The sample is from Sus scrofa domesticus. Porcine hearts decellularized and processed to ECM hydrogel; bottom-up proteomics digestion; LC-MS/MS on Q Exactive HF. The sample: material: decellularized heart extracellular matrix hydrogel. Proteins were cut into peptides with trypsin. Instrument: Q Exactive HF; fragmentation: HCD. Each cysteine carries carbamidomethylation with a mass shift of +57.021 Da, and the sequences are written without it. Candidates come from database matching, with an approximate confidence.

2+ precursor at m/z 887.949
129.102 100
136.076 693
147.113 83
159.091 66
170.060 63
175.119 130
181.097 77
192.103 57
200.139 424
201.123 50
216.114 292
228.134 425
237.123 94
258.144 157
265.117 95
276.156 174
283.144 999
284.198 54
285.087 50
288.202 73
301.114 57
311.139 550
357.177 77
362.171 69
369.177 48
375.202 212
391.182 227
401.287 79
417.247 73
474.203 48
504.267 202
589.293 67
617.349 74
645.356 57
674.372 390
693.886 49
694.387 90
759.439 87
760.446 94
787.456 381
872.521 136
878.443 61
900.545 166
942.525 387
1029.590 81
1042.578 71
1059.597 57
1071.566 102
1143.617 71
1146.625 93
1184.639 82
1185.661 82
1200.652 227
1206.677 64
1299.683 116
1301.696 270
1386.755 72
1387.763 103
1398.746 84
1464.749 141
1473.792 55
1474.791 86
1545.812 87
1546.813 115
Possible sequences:
1. YFYTGNEILGLIDEK (prob. 99%)
Elemental formula: C83H123N17O26; Backbone bonds with an ion: 13 of 14; Stretches of unproven order: Y1-F2
Fragment assignments: 283.144 is a2, 136.076 is imm. Y, 311.139 is b2, 674.372 is y6, 787.456 is y7, 1301.696 is y12, 391.182 is y3, 1200.652 is y11, 504.267 is y4, 276.156 is y2, 900.545 is y8, 258.144 is y2-H2O, 1464.749 is y13, 129.102 is y1-H2O, 265.117 is YT internal, 237.123 is YT-CO internal, 147.113 is y1, 1029.590 is y9, 357.177 is NEI internal, 617.349 is y5, 1143.617 is y10, 301.114 is GNE internal, 284.198 is ILG internal, 474.203 is b3